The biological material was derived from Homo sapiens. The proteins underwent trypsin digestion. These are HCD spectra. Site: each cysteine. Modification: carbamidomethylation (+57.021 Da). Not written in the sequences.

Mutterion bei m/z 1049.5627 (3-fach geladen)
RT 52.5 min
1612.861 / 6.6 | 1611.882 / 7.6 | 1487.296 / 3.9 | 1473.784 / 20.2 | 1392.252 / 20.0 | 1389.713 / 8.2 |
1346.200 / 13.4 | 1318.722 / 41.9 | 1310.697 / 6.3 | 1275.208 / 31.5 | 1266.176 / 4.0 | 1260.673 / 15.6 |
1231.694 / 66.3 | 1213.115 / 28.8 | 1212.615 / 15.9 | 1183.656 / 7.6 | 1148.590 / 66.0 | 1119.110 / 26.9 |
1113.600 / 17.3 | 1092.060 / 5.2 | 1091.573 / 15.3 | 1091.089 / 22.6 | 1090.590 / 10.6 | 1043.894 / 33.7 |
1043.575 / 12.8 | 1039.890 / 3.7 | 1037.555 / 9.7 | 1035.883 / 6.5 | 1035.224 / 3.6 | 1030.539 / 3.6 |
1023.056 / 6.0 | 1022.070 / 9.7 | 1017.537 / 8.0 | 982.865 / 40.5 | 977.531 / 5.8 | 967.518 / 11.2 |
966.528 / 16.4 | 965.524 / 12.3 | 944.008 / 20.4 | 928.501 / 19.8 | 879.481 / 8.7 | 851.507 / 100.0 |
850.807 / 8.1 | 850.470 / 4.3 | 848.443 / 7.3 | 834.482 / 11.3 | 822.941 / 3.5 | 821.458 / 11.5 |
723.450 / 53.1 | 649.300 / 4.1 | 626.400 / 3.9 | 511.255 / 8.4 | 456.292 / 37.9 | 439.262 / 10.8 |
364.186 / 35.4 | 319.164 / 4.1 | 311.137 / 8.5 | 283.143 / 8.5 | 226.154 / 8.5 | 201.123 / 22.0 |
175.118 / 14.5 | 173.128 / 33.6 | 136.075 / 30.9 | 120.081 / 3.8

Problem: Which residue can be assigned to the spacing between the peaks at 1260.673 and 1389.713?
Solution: The match is glutamate (E): gap 129.040, residue mass 129.043.

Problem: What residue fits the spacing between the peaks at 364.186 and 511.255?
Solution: The distance between the peaks is 147.069, which fits the residue mass of phenylalanine (F), 147.068.

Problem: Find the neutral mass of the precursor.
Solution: Take the m/z, subtract 1.00728, multiply what remains by 3, and you get 3145.666 Da.

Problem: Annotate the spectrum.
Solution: y1 +R (175.118), y4 +PLA (456.292), y6 +AV (626.400), y7 +P (723.450), y8 +Q (851.507), y9 +D (966.528), y10 +F (1113.600), y11 +F (1260.673), y12 +E (1389.713), y17++ (965.524), y18++ +L (1022.070), y19++ +H (1090.590), y20++ +G (1119.110), y22++ +PK (1231.694), y23++ +S (1275.208), y24++ +S (1318.722), y25++ +F (1392.252), y25+++ (928.501), y26++ +Y (1473.784), b2 +SI (201.123), b3 +Y (364.186), b4 +F (511.255), b15++ (822.941), b16++ +L (879.481), b17++ +E (944.008), b18++ +F (1017.537), b19++ +F (1091.089), b20++ +D (1148.590), b21++ +Q (1212.615), b24++ +PAV (1346.200), y4-NH3 (439.262), y8-NH3 (834.482), a2 (173.128), prec-NH3+++ (1043.894), internal PK (226.154), internal YF-CO (283.143), internal YF (311.137), Imm-F (120.081), Imm-Y (136.075), b21++ iso1 (1213.115)

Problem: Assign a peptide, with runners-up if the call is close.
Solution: SIYFSSPKGHLTRLGLEFFDQPAVPLAR
Confidence in the match: 0.99